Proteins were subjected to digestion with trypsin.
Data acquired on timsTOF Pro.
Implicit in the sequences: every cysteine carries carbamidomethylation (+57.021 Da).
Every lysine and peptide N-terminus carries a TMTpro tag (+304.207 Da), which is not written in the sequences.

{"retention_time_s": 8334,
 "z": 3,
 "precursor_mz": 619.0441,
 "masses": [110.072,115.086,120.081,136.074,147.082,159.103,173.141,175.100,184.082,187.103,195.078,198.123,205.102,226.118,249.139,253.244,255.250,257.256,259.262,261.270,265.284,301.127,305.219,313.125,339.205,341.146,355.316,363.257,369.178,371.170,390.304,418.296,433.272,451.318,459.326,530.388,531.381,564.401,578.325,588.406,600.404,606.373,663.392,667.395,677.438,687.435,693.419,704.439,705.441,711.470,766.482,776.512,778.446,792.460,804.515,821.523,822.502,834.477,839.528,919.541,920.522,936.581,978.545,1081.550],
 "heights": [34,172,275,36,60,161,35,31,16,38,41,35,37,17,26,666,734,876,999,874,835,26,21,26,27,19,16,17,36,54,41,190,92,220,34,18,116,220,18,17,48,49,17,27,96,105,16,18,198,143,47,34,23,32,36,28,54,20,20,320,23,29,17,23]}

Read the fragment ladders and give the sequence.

The precursor at m/z 619.0441, charge 3+, has a neutral mass of 1854.110 Da.

The y ions, taken from the C-terminus, build up from water plus a proton (19.018):
y1 451.318: +432.300 = K(+304.21)
y2 564.401: +113.083 = L/I
y3 711.470: +147.069 = F
y4 839.528: +128.058 = Q
y5 936.581: +97.053 = P
Spacing between the final y ion and MH+: 918.54 = a gap (residues unknown)

From the N-terminus, the b series, with one proton (1.007) as its origin:
b1 418.296: +417.289 = L/I with the terminal +304.21
b2 531.381: +113.085 = L/I
b4 705.441: +174.060 = possibly S + S
b5 804.515: +99.074 = V
b6 919.541: +115.026 = D

Reading, N- to C-terminus: LL<gap 174.060>VDPQFLK (unresolved stretches are given as masses). Any L could be I.

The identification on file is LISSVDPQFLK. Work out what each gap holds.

Gap 174.060 -> SS (174.064)
Its calculated mass is 1854.111 Da, and the precursor gives 1854.110.

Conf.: very high, 99%
Peak identities:
  120.08 F immonium
  341.15 internal-DPQ
  390.30 a1
  418.30 b1
  451.32 y1
  531.38 b2
  564.40 y2
  600.40 b3-H2O
  687.44 b4-H2O
  705.44 b4
  711.47 y3
  776.51 a5
  804.52 b5
  821.52 y4-H2O
  822.50 y4-NH3
  839.53 y4
  919.54 b6
  936.58 y5